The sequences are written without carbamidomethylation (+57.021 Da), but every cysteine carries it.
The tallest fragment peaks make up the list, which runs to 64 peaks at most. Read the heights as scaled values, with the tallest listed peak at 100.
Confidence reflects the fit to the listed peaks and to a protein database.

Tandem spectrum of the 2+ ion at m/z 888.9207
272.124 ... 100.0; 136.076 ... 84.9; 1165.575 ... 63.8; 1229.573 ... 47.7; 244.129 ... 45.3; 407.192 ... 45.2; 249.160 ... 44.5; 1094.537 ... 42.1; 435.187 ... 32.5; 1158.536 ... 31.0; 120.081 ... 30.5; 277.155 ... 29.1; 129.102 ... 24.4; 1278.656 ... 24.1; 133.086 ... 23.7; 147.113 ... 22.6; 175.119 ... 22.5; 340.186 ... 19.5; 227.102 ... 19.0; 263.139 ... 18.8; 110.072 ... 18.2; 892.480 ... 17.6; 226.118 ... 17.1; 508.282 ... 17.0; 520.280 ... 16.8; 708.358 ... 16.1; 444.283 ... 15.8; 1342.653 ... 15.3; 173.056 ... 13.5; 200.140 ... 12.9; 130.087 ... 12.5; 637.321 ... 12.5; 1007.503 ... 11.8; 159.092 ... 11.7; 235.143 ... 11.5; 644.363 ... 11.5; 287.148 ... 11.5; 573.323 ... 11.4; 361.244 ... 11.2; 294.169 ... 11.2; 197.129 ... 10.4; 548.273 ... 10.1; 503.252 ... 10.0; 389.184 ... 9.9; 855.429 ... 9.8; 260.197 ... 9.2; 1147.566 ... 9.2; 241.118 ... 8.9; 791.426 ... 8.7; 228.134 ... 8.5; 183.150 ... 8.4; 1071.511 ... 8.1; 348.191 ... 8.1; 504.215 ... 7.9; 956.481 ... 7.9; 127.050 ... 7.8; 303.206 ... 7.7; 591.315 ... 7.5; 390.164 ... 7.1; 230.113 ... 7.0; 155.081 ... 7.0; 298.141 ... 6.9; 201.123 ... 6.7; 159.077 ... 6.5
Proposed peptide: N(deam)GVYLASDTFAEM(ox)TLK (prob. 0.98)
PTMs: deamidation on N1 and oxidation on M13
Molecular formula: C78H121N17O28S
Share of listed intensity explained: 76%
Backbone bonds with an ion: 14 of 15
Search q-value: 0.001
Neutral mass: 1775.827 Da
Stretches of unproven order: N1-G2
Peaks accounted for: 120.081 = F immonium, 129.102 = y1-H2O, 130.087 = y1-NH3, 136.076 = Y immonium, 147.113 = y1, 159.077 = AS internal, 173.056 = b2, 235.143 = VY-CO internal, 244.129 = a3, 249.160 = YL-CO internal, 260.197 = y2, 263.139 = VY internal, 272.124 = b3, 277.155 = YL internal, 348.191 = YLA internal, 361.244 = y3, 407.192 = a4, 435.187 = b4, 444.283 = y4-CH4SO, 508.282 = y4, 520.280 = a5, 548.273 = b5, 573.323 = y5-CH4SO, 637.321 = y5, 644.363 = y6-CH4SO, 708.358 = y6, 791.426 = y7-CH4SO, 855.429 = y7, 892.480 = y8-CH4SO, 956.481 = y8, 1007.503 = y9-CH4SO, 1071.511 = y9, 1094.537 = y10-CH4SO, 1158.536 = y10, 1165.575 = y11-CH4SO, 1229.573 = y11, 1278.656 = y12-CH4SO, 1342.653 = y12

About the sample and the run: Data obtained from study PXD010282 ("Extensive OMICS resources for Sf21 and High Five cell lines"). Species listed for the study: Spodoptera frugiperda and Trichoplusia ni. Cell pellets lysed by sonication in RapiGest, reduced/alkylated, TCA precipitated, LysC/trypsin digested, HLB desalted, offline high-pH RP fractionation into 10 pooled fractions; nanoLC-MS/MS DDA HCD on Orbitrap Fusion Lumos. Conditions of this sample: strain: Sf21; material: cells; extract: tryptic peptides, high pH reversed-phase prefractionated; method: MaxQuant Andromeda peak list, HCD FTMS. Enzyme used for proteolysis: trypsin. The peak lists were processed by MaxQuant, which moves fragments of known charge to their 1+ m/z.